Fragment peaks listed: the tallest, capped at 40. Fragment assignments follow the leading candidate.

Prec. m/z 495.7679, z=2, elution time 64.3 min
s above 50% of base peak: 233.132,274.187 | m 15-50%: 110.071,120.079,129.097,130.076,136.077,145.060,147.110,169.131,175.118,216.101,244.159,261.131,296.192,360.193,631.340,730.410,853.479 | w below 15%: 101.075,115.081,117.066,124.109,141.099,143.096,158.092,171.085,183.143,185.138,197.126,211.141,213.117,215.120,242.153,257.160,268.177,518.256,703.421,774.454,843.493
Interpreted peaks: 175.118: y1, 274.187: y2, 518.256: y4, 631.340: y5, 730.410: y6, 843.493: y7, 360.193: b3, 158.092: y1-NH3, 257.160: y2-NH3, 233.132: a2
Peptide: M[Oxidation]LVIEDVR (99%)
Mods: oxidation on M1
Calculated monoisotopic mass: 989.5216 Da
Intensity explained: 41%
Bond coverage: 6 of 7
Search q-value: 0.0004
Taxon: Campylobacter jejuni
Precursor neutral mass: 989.521 Da

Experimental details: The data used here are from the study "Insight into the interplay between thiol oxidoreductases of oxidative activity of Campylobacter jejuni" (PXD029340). Sample organism: Campylobacter jejuni subsp. jejuni 81116. The sample: strain: 81116; genome: CP000814; material: cells; extract: periplasmic proteins (osmotic shock, TCA precipitation); medium: BHI with 5% fetal bovine serum; time: 16-18 h; setting: microaerobic, 37 °C. Proteolytic enzyme: trypsin. For these measurements the instrument was Q Exactive.